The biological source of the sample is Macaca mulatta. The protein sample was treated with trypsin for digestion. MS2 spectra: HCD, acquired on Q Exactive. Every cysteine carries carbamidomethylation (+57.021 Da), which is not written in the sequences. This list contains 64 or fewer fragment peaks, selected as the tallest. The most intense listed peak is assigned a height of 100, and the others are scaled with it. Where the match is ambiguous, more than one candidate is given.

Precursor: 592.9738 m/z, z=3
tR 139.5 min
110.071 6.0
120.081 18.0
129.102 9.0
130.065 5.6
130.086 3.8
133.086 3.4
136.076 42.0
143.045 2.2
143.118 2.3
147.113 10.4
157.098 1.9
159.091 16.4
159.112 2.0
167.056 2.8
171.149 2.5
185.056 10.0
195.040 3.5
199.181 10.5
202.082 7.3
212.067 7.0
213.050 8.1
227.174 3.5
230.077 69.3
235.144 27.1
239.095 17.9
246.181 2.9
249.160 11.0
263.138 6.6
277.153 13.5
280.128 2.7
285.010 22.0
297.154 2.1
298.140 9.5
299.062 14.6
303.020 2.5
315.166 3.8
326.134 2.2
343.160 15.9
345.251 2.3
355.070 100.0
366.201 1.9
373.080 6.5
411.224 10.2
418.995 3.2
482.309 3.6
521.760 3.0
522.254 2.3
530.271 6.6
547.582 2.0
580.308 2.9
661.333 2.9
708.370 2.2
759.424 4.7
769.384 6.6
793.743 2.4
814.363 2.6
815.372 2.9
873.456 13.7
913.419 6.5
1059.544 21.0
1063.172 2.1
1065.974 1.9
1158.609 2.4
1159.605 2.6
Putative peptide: DNLLYVWNNYHVVK (99%)
Theoretical neutral mass: 1775.8995 Da | Mass error: +0.0 ppm | Backbone bonds with an ion: 11 of 13 | Observed mass: 1775.900 Da
Assignments:
110.071 6.0 "imm(H)"
120.081 18.0 "none"
129.102 9.0 "y1-H2O"
130.065 5.6 "none"
130.086 3.8 "y1-NH3"
133.086 3.4 "none"
136.076 42.0 "imm(Y)"
143.045 2.2 "none"
143.118 2.3 "none"
147.113 10.4 "y1"
157.098 1.9 "none"
159.091 16.4 "imm(W)"
159.112 2.0 "none"
167.056 2.8 "none"
171.149 2.5 "none"
185.056 10.0 "none"
195.040 3.5 "none"
199.181 10.5 "int. LL-CO"
202.082 7.3 "a2"
212.067 7.0 "b2-H2O"
213.050 8.1 "b2-NH3"
227.174 3.5 "int. LL"
230.077 69.3 "b2"
235.144 27.1 "int. YV-CO"
239.095 17.9 "none"
246.181 2.9 "y2"
249.160 11.0 "int. LY-CO"
263.138 6.6 "int. YV"
277.153 13.5 "int. LY"
280.128 2.7 "none"
285.010 22.0 "none"
297.154 2.1 "none"
298.140 9.5 "none"
299.062 14.6 "none"
303.020 2.5 "none"
315.166 3.8 "a3"
326.134 2.2 "b3-NH3"
343.160 15.9 "b3"
345.251 2.3 "y3"
355.070 100.0 "none"
366.201 1.9 "none"
373.080 6.5 "none"
411.224 10.2 "none"
418.995 3.2 "none"
482.309 3.6 "y4"
521.760 3.0 "y8-NH3++"
522.254 2.3 "none"
530.271 6.6 "y8++"
547.582 2.0 "none"
580.308 2.9 "none"
661.333 2.9 "y10++"
708.370 2.2 "none"
759.424 4.7 "y6"
769.384 6.6 "none"
793.743 2.4 "none"
814.363 2.6 "none"
815.372 2.9 "none"
873.456 13.7 "y7"
913.419 6.5 "none"
1059.544 21.0 "y8"
1063.172 2.1 "none"
1065.974 1.9 "none"
1158.609 2.4 "y9"
1159.605 2.6 "y9 isotope"